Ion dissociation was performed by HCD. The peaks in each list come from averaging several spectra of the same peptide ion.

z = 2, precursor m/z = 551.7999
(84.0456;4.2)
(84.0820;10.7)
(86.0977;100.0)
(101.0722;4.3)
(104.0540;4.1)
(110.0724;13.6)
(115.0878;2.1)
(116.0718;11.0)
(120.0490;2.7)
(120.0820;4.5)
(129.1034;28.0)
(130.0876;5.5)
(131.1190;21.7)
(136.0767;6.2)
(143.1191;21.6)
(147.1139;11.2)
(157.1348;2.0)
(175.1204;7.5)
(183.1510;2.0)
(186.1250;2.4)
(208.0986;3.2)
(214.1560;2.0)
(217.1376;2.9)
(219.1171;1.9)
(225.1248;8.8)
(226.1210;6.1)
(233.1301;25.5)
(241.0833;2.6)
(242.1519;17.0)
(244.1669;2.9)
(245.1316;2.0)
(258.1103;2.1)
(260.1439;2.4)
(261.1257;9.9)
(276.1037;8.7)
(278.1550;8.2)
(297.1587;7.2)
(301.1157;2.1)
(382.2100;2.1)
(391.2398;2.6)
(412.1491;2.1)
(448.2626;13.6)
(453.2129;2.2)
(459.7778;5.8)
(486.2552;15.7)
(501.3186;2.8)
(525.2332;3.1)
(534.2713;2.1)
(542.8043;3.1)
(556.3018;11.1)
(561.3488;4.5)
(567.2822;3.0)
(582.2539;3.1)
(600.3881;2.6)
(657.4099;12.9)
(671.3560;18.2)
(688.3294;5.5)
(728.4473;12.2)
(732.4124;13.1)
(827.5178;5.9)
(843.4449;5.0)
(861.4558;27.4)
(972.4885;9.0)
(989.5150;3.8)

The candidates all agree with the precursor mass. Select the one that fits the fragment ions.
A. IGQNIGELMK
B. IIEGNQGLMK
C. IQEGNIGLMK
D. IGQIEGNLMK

C - IQEGNIGLMK. b and y ions matched in the spectrum: 4 for A, 5 for B, 9 for C and 4 for D.

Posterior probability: 0.99
Explained peaks:
147.1139,y1
278.1550,y2
391.2398,y3
448.2626,y4
561.3488,y5
732.4124,y7
861.4558,y8
989.5150,y9
242.1519,b2
129.1034,y1-H2O
130.0876,y1-NH3
260.1439,y2-H2O
261.1257,y2-NH3
843.4449,y8-H2O
972.4885,y9-NH3
486.2552,y9-H2O^2
225.1248,b2-NH3
525.2332,b5-NH3
214.1560,a2
217.1376,int(LM-CO)
245.1316,int(LM)
258.1103,int(QE)
301.1157,int(EGN)
84.0456,imm(E-H2O)
84.0820,imm(K-NH3)
86.0977,imm(L/I)
101.0722,imm(Q)
104.0540,imm(M)